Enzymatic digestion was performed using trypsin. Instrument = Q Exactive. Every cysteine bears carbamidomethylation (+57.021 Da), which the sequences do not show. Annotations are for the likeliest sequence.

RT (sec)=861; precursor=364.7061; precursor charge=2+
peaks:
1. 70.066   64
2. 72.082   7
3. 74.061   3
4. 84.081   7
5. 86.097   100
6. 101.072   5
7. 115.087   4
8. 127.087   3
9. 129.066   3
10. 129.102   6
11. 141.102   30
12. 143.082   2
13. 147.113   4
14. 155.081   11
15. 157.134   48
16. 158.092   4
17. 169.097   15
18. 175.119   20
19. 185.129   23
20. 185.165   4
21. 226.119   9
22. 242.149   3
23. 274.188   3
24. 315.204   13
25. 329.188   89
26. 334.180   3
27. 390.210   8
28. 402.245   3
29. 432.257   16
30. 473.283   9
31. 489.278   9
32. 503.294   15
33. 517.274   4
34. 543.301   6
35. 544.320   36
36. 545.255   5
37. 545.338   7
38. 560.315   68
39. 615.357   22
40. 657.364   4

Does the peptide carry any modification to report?
Negative.

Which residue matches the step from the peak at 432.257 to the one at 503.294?
Peak-to-peak difference 71.037; matches alanine (A), residue mass 71.037.

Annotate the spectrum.
175.119 is y(1), 432.257 is y(4), 503.294 is y(5), 560.315 is y(6), 657.364 is y(7), 329.188 is y(7)^2, 169.097 is b(2), 226.119 is b(3), 158.092 is y(1)-17, 141.102 is a(2), 101.072 is internal GA-28, 127.087 is internal PG-28, 129.066 is internal GA, 155.081 is internal PG, 70.066 is P immonium, 86.097 is L/I immonium

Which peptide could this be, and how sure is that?
APGAGSLR - almost certain